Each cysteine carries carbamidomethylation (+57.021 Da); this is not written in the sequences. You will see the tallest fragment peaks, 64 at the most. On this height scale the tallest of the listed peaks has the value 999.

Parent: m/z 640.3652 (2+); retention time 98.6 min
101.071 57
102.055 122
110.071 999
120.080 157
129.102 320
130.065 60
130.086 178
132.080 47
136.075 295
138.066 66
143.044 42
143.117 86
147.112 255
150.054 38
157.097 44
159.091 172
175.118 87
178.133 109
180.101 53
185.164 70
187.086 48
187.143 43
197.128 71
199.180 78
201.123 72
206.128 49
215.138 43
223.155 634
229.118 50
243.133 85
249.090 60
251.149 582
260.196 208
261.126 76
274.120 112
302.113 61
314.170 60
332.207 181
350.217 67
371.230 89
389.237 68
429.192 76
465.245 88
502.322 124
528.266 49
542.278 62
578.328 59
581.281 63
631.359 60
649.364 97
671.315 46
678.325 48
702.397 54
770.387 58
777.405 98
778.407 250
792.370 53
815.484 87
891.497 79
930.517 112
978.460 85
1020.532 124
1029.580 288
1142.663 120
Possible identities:
#1 HLVDLAELELK - high
Modified residues: none
Intensity explained: 68%
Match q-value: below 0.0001
Measured neutral mass: 1278.716 Da
Residues the ladder does not order: none
Peak annotations:
- 147.112: y1 +K
- 260.196: y2 +L
- 389.237: y3 +E
- 502.322: y4 +L
- 631.359: y5 +E
- 702.397: y6 +A
- 815.484: y7 +L
- 930.517: y8 +D
- 1029.580: y9 +V
- 1142.663: y10 +L
- 251.149: b2 +HL
- 350.217: b3 +V
- 465.245: b4 +D
- 578.328: b5 +L
- 649.364: b6 +A
- 778.407: b7 +E
- 891.497: b8 +L
- 1020.532: b9 +E
- 129.102: y1-H2O
- 130.086: y1-NH3
- 371.230: y3-H2O
- 332.207: b3-H2O
- 223.155: a2
- 201.123: DL-CO internal
- 215.138: EL-CO internal
- 229.118: DL internal
- 243.133: EL internal
- 314.170: LAE internal
- 102.055: immonium E
- 110.071: immonium H

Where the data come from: Sample source (organism): Mytilus edulis. Digestion was done with trypsin. The peptides were measured on Q Exactive.